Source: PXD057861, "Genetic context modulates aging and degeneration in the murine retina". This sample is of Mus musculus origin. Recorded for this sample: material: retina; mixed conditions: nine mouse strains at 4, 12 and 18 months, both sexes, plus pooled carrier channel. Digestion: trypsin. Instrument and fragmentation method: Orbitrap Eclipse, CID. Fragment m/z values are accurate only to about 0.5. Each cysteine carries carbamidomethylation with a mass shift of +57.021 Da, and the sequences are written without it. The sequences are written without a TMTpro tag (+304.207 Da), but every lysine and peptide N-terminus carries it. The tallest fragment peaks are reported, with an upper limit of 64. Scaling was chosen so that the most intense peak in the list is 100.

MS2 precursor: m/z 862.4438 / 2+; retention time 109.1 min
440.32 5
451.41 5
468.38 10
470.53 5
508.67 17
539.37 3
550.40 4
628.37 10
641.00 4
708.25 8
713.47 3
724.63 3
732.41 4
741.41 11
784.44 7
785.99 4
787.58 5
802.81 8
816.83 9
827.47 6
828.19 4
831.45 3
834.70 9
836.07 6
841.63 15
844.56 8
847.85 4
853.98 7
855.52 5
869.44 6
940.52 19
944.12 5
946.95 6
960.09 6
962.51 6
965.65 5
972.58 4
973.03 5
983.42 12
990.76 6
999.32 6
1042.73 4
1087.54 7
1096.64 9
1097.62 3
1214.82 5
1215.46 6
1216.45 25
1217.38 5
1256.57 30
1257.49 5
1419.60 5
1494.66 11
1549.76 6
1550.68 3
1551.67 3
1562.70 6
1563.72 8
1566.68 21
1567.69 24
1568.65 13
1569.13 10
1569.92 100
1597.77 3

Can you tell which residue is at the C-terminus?
R, that is, arginine.

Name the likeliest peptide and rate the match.
YCIQAFESFVR
Reliability: 99%
Could also be: none close

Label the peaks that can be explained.
a1 = 440.32 | b1 = 468.38 | b2 = 628.37 | a3 = 713.47 | b3 = 741.41 | y6 = 784.44 | a4 = 841.63 | y7 = 855.52 | b4 = 869.44 | b5 = 940.52 | y8 = 983.42 | b6 = 1087.54 | y9 = 1096.64 | y9 isotope = 1097.62 | y10 = 1256.57 | y10 isotope = 1257.49 | b10 = 1549.76 | b10 isotope = 1550.68

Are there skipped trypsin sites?
Zero.

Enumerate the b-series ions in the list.
b1, b2, b3, b4, b5, b6 and b10.

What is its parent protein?
Cullin-associated NEDD8-dissociated protein 1 (Cand1, Q6ZQ38), residues 274 to 284.